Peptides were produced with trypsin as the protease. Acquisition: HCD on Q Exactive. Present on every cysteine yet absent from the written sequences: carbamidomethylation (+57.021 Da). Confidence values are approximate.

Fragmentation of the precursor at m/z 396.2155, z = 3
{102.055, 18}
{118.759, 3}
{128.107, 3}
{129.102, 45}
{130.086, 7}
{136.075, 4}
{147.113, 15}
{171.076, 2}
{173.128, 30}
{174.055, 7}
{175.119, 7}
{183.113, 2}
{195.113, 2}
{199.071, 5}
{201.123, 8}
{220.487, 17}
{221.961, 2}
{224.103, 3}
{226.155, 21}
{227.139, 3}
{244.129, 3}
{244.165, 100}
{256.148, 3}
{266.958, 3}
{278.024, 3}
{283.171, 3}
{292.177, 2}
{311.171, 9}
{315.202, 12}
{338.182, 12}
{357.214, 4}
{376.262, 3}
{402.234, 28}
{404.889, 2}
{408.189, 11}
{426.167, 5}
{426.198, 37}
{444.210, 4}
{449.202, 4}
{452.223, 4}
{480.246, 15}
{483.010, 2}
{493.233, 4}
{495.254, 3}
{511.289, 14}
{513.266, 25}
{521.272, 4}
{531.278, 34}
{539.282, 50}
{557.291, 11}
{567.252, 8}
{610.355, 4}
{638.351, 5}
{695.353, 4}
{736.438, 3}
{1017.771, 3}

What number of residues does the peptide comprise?
11 residues long.

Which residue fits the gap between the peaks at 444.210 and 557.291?
The step is 113.081; leucine or isoleucine (L/I) has residue mass 113.084 and matches it.

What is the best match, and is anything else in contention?
EAKDLVESAPK
Conf.: confident, 99%

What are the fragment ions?
mz,ion
147.113,y1
244.165,y2
315.202,y3
402.234,y4
531.278,y5
444.210,b4
557.291,b5
129.102,y1-H2O
130.086,y1-NH3
226.155,y2-H2O
227.139,y2-NH3
513.266,y5-H2O
311.171,b3-H2O
426.198,b4-H2O
539.282,b5-H2O
638.351,b6-H2O
102.055,a1
244.129,int(KD)
357.214,int(KDL)

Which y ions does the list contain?
y1, y2, y3, y4 and y5.

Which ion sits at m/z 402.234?
You are looking at y4 at m/z 402.234, which corresponds to the last 4 residues (SAPK), charge 1+.

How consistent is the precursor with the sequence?
m/z (calc) = 396.2153; error = +0.5 ppm.